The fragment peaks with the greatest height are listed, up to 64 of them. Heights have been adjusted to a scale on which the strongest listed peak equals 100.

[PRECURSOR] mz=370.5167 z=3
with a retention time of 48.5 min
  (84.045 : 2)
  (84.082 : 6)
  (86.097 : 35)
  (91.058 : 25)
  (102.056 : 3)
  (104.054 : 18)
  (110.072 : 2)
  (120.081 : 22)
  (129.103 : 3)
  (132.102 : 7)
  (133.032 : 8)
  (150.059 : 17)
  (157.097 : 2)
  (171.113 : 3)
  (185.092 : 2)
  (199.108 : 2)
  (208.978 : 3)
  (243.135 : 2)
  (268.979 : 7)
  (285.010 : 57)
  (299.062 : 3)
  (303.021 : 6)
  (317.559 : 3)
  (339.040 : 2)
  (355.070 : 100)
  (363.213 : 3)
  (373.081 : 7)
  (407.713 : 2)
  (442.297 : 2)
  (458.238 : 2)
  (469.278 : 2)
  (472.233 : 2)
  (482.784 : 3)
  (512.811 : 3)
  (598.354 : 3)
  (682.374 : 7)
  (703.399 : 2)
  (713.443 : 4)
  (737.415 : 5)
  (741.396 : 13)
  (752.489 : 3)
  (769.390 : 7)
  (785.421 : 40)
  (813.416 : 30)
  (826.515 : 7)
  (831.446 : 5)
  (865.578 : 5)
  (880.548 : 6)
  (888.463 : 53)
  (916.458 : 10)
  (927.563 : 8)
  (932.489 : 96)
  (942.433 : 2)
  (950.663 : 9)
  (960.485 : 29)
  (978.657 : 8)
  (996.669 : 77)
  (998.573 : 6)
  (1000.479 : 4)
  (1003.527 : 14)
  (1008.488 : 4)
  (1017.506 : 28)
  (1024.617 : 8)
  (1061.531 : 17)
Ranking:
- TPRNRGMFM	0.99
PTMs: none
Precursor mass error: +1.1 ppm
Intensity explained: 31%
Cleavages seen: 5 of 8
From protein: DNA-3-methyladenine glycosylase (MPG, P29372)
Residues: 143-151
Peak annotations:
  932.489 a8+
  785.421 a7+
  813.416 b7+
  960.485 b8+
  120.081 F immonium
  104.054 M immonium
  150.059 y1+
  682.374 b6+
  1008.488 y8+
  171.113 a2+
  472.233 b8-NH3++
  199.108 b2+

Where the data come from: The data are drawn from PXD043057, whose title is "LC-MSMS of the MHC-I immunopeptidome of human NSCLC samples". The specimen is from Homo sapiens. Recorded for this sample: material: lung tumor tissue; clinical group: non-small cell lung carcinoma; extract: MHC class I immunoprecipitation (W6/32), eluted peptides. Protease digestion: not performed. Run on orbitrap.